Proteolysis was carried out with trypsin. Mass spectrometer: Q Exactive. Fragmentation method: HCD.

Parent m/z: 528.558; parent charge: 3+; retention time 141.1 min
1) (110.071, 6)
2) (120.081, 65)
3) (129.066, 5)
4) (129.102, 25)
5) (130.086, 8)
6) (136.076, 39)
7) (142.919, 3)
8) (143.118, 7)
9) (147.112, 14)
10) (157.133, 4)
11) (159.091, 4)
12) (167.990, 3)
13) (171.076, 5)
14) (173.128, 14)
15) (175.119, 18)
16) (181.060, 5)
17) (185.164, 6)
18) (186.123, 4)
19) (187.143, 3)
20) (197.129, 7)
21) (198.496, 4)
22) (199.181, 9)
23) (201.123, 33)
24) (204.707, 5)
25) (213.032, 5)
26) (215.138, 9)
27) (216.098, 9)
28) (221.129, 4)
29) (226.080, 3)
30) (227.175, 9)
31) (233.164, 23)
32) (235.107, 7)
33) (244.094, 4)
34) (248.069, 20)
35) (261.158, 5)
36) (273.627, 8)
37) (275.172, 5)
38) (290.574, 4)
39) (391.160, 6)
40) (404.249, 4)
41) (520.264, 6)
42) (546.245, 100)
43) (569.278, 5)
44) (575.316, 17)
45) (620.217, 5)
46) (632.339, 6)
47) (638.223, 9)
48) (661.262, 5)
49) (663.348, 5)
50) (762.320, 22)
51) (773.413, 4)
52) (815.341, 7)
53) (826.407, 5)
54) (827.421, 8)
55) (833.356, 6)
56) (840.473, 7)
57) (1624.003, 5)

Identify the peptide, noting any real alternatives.
SC(cam)FDQLATDPNC(cam)R (confident)

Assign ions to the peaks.
546.245 (y4) | 120.081 (imm F) | 762.320 (y6) | 248.069 (b2) | 175.119 (y1) | 216.098 (int DQ-CO) | 638.223 (b5) | 273.627 (y4++) | 815.341 (y7-H2O) | 833.356 (y7) | 391.160 (int FDQ) | 620.217 (b5-H2O) | 244.094 (int DQ)

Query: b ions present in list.
b2 and b5.

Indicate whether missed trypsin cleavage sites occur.
The peptide contains none.